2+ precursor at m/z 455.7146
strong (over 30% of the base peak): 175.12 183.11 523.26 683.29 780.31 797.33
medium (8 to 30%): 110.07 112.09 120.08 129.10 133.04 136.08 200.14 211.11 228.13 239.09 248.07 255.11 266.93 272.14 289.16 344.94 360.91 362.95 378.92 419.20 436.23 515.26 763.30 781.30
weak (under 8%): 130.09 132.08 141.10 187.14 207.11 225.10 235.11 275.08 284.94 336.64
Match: LNC(cam)SFNR (confidence 0.99)
PTMs: carbamidomethylation on C3
Elemental formula: C37H59N13O12S
Matched intensity: 66%
Backbone bonds with an ion: 6 of 6
Neutral mass: 909.415 Da
Ions assigned:
683.29 y5
797.33 y6
523.26 y4
175.12 y1
780.31 y6-NH3
289.16 y2
436.23 y3
272.14 y2-NH3
120.08 immonium F
133.04 immonium C(cam)
228.13 b2
211.11 b2-NH3
200.14 a2
112.09 immonium R-NH3
419.20 y3-NH3
248.07 internal C(cam)S
235.11 internal SF
275.08 internal NC(cam)
207.11 internal SF-CO

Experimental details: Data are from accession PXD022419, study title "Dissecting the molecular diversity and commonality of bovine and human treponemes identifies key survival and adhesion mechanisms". Sample conditions: material: cell pellet. The protease here was trypsin. The data come from Q Exactive.